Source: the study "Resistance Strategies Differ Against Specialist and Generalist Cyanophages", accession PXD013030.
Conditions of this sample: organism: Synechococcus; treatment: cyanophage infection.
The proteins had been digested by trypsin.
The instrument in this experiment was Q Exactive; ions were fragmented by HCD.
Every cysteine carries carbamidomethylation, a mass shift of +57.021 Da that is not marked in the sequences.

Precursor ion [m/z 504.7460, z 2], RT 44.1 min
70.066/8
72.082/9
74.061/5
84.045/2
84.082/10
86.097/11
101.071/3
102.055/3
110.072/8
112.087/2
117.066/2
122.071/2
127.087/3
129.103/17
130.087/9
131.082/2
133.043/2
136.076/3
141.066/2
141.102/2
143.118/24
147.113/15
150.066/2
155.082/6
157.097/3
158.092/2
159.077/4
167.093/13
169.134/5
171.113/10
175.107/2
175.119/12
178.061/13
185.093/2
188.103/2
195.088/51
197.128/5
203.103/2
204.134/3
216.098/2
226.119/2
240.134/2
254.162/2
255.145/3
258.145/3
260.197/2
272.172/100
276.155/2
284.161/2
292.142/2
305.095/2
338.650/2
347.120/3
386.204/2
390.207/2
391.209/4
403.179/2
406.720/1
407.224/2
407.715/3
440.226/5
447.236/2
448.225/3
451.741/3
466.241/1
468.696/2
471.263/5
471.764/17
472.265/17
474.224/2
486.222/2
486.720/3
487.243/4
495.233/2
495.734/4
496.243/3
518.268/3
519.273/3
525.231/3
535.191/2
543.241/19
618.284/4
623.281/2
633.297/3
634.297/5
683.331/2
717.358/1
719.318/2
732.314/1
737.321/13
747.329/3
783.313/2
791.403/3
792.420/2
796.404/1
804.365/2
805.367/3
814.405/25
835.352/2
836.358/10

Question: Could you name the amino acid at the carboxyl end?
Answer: R (arginine).

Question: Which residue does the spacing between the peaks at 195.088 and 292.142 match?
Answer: Between the peaks lies a gap of 97.054, matching proline (P), for which the residue mass is 97.053.

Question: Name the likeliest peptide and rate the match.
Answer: GHPVSGSDPR, 99%

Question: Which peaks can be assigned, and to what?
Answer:
70.066 → imm. P
72.082 → imm. V
110.072 → imm. H
112.087 → imm. R-NH3
158.092 → y1-NH3
167.093 → a2
169.134 → PV-CO internal
175.119 → y1
195.088 → b2
197.128 → PV internal
254.162 → y2-H2O
255.145 → y2-NH3
272.172 → y2
284.161 → PVS internal
292.142 → b3
347.120 → SGSD internal
391.209 → b4
543.241 → PVSGSD internal
618.284 → y6
717.358 → y7
719.318 → b8-H2O
737.321 → b8
814.405 → y8

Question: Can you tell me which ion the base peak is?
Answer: At m/z 272.172 the ion is y2, which denotes the last 2 residues (PR), charge 1+.

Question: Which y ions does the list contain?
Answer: y1, y2, y6, y7 and y8.